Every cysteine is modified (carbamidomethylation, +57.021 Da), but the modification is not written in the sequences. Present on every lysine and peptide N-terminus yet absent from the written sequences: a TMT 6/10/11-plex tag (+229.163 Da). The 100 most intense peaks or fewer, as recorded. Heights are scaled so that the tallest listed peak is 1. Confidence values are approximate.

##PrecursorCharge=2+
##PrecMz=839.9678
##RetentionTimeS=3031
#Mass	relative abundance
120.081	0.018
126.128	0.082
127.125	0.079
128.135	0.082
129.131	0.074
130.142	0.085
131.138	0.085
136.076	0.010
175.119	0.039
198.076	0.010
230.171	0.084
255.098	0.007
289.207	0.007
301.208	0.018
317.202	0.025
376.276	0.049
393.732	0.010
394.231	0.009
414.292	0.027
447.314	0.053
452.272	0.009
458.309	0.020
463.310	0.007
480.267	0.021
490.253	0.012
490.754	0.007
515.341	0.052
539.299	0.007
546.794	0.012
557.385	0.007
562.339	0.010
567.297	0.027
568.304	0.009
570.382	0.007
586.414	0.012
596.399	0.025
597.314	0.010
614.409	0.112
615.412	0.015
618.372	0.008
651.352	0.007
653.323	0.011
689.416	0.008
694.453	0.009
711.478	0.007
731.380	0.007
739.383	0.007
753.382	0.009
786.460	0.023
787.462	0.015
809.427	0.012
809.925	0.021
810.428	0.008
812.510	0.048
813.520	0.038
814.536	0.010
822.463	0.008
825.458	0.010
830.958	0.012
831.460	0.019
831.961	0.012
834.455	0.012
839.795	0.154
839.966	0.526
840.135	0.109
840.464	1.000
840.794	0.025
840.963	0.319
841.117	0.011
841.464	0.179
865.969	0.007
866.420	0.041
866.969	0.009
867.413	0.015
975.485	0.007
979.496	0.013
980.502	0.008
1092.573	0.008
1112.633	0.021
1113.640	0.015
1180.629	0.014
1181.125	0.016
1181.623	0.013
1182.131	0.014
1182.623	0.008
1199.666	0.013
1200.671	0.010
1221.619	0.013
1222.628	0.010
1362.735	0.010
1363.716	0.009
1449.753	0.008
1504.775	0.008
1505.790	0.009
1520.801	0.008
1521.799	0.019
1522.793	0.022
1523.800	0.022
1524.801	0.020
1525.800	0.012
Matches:
1. SYSPSDLIELVAR (99%)
Mods: only the fixed ones
Elemental formula: C72[13C]4H124N17[15N]O24
Monoisotopic mass: 1677.9140 Da
Precursor mass error: +4.2 ppm
Share of listed intensity explained: 69%
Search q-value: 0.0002
Peaks accounted for:
126.128 → reporter
127.125 → reporter
128.135 → reporter
129.131 → reporter
130.142 → reporter
131.138 → reporter
136.076 → imm(Y)
175.119 → y1
230.171 → intact tag
289.207 → a1
317.202 → b1
452.272 → a2
458.309 → y4
480.267 → b2
539.299 → a3
567.297 → b3
568.304 → b3+i
830.958 → prec-18^2
831.460 → prec-17^2
831.961 → prec-17^2+i
839.966 → prec^2
840.464 → prec^2+i
840.963 → prec^2+2i
841.464 → prec^2+3i
866.420 → b6
979.496 → b7
980.502 → b7+i
1092.573 → b8
1112.633 → y10
1113.640 → y10+i
1199.666 → y11
1200.671 → y11+i
1221.619 → b9
1222.628 → b9+i
1362.735 → y12

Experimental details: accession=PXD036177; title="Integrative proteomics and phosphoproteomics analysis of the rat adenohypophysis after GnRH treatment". The sample under study is from Rattus norvegicus. The study asks how gonadotropin-releasing hormone (GnRH) stimulation changes protein abundance and protein phosphorylation in the rat adenohypophysis, in relation to FSH synthesis and secretion. Male rats received a GnRH analog (gonadorelin) or served as negative controls, three pooled replicates per group. Samples were TMT-labelled, combined, fractionated by high-pH HPLC and analysed for the proteome and an IMAC-enriched phosphoproteome. Sample details: material: adenohypophysis; multiplexed conditions: negative control and GnRH (gonadorelin) treated. Proteins were proteolysed with trypsin. These are HCD spectra acquired on Q Exactive HF.